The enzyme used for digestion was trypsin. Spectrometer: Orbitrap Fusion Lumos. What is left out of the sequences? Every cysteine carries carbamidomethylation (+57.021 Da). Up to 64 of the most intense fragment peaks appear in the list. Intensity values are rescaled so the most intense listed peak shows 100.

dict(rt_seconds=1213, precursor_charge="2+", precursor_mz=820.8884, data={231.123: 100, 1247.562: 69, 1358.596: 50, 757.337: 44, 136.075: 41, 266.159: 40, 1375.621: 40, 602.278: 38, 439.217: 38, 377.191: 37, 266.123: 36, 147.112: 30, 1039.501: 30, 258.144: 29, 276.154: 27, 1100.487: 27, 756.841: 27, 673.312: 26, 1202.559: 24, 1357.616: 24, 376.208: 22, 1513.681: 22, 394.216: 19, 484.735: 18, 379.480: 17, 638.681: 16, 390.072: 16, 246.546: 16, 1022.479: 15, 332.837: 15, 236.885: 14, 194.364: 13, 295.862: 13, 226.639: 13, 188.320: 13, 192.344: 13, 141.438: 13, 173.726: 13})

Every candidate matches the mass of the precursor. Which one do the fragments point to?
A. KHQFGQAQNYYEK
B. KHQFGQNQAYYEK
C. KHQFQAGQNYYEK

B, that is, KHQFGQNQAYYEK.

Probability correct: 99%
Peak assignments: 136.08 is imm Y, 147.11 is y1, 258.14 is y2-H2O, 266.12 is internal HQ, 266.16 is b2, 276.15 is y2, 376.21 is b3-H2O, 377.19 is b3-NH3, 394.22 is b3, 439.22 is y3, 484.74 is b8^2, 602.28 is y4, 673.31 is y5, 756.84 is y12^2, 757.34 is y12^2 iso1, 1022.48 is b9-NH3, 1039.50 is b9, 1100.49 is y9, 1202.56 is b10, 1247.56 is y10, 1357.62 is y11-H2O, 1358.60 is y11-NH3, 1375.62 is y11